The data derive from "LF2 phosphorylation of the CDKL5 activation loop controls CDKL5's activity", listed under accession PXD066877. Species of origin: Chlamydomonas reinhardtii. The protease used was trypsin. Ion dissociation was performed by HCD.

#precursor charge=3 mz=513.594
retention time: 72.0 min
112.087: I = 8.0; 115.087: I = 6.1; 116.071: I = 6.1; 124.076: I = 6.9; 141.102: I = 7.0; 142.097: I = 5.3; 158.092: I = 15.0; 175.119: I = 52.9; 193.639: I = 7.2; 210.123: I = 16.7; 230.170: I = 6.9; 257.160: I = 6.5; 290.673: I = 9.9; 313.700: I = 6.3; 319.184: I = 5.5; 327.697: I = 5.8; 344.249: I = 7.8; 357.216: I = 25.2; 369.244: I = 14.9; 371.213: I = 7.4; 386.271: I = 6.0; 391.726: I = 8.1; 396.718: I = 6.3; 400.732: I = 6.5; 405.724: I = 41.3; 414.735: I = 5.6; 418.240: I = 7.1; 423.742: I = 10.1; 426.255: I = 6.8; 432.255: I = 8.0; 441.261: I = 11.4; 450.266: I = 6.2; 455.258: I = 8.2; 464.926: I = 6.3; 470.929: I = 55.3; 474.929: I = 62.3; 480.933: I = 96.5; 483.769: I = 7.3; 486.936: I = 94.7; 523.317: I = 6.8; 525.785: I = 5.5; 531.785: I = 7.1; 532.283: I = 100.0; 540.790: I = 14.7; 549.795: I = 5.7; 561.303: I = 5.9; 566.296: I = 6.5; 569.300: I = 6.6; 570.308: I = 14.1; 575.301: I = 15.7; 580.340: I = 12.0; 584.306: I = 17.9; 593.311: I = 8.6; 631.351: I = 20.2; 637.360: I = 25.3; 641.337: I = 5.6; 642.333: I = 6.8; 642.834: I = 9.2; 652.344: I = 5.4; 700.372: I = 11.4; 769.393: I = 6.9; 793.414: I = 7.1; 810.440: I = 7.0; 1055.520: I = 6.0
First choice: (+229.16)-RPGGGSS(+79.97)VGGGSVR (confidence 95%)
Modified residues: a TMT 6/10/11-plex tag on the N-terminus and phosphorylation on S7
Elemental formula: C56[13C]4H105N21[15N]O23P
Cleavages seen: 7 of 13
Protein match: EF-hand domain-containing protein (CHLRE_16g652400v5, A0A2K3CSY2)
Protein positions: 2743-2756
Taxon: Chlamydomonas reinhardtii
Order not fixed by the main ion series: P2-G5, G11-V13
Fragment annotation:
y6 532.283
prec-H3PO4+++ 480.933
y1 175.119
b7-H3PO4++ 405.724
b5-NH3 637.360
y7 631.351
b12-H3PO4++ 584.306
y1-NH3 158.092
b11-H3PO4++ 540.790
b4-NH3 580.340
y8-H3PO4 700.372
b4-NH3++ 290.673
b8-H3PO4++ 455.258
immonium R-NH3 112.087
b6++ 371.213
b9-H3PO4++ 483.769
b1++ 193.639
y4 418.240
b7-H3PO4 810.440
whole tag 230.170
b3-NH3 523.317
y2-NH3 257.160
y13-H3PO4 1055.520
b1 386.271
b5++ 327.697
b5-NH3++ 319.184